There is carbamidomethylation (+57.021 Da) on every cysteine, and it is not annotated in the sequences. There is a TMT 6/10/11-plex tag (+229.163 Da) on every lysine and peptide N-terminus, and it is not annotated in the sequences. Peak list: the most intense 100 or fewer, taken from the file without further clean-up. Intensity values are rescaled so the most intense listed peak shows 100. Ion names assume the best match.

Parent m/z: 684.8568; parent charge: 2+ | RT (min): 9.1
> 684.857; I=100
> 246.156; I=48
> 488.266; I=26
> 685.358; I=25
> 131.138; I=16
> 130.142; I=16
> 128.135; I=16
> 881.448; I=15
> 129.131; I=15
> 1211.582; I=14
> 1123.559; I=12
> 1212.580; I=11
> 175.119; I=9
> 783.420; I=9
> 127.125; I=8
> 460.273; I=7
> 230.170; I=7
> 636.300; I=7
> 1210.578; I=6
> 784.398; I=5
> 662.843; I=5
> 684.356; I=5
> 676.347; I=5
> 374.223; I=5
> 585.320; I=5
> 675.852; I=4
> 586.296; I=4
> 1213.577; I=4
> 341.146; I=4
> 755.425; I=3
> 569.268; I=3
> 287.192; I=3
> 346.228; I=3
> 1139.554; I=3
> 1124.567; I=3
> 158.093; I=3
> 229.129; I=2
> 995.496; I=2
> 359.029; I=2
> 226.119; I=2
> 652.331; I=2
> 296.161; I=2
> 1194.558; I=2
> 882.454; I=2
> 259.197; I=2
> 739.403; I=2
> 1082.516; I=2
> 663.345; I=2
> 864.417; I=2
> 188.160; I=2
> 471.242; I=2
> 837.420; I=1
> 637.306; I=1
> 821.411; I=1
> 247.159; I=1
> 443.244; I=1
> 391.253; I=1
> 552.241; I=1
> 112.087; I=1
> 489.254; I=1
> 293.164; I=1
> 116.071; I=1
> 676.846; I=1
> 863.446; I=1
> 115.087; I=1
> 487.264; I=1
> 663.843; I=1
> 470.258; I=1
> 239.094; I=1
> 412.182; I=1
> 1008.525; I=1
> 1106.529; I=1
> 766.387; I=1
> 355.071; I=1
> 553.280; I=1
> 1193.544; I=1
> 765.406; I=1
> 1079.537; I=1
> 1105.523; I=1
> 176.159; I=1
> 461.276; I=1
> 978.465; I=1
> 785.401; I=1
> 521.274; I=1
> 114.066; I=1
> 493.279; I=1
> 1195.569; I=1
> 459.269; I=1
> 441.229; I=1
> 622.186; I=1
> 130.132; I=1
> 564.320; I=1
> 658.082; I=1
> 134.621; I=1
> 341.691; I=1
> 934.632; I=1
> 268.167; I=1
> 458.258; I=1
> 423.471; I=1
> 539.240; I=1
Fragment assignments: 112.087 R-NH3 immonium | 127.125 reporter | 128.135 reporter | 129.131 reporter | 130.132 reporter | 130.142 reporter | 131.138 reporter | 158.093 y1-NH3 | 175.119 y1 | 226.119 internal PQ | 229.129 y2-NH3 | 230.170 intact tag | 246.156 y2 | 247.159 y2+i | 259.197 a1 | 287.192 b1 | 296.161 internal PPT | 341.146 internal PQD | 346.228 a2 | 374.223 b2 | 412.182 internal PQDA | 441.229 y8^2 | 460.273 a3 | 461.276 a3+i | 470.258 b3-H2O | 471.242 b3-NH3 | 488.266 b3 | 521.274 internal PPTPQ | 569.268 y5-NH3 | 585.320 b4 | 586.296 y5 | 636.300 internal PPTPQD | 637.306 internal PPTPQD+i | 675.852 parent-H2O^2 | 676.347 parent-NH3^2 | 676.846 parent-NH3^2+i | 684.857 parent^2 | 685.358 parent^2+i | 755.425 a6 | 765.406 b6-H2O | 766.387 b6-NH3 | 783.420 b6 | 784.398 y7 | 785.401 y7+i | 863.446 b7-NH3 | 864.417 y8-NH3 | 881.448 y8 | 882.454 y8+i | 978.465 y9-NH3 | 995.496 y9 | 1008.525 b8 | 1082.516 y10 | 1106.529 b9-NH3 | 1123.559 b9 | 1124.567 b9+i
Leading candidate: GSNPPTPQDAR
Probability: 99%
PTMs: only the fixed ones
Elemental formula: C54[13C]4H94N17[15N]O20
Precursor mass error: -0.4 ppm
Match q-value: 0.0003
Observed mass: 1367.699 Da
Residues whose order the peaks leave open: P5-T6, P7-Q8

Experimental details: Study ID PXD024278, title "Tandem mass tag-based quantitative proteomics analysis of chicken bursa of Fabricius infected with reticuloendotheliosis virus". This sample is of Gallus gallus origin. Conditions of this sample: strain: specific-pathogen-free chicken; material: bursa of Fabricius; fraction: 5. Peptides were generated by digestion with trypsin. Note that the data were acquired on Q Exactive Plus with HCD fragmentation.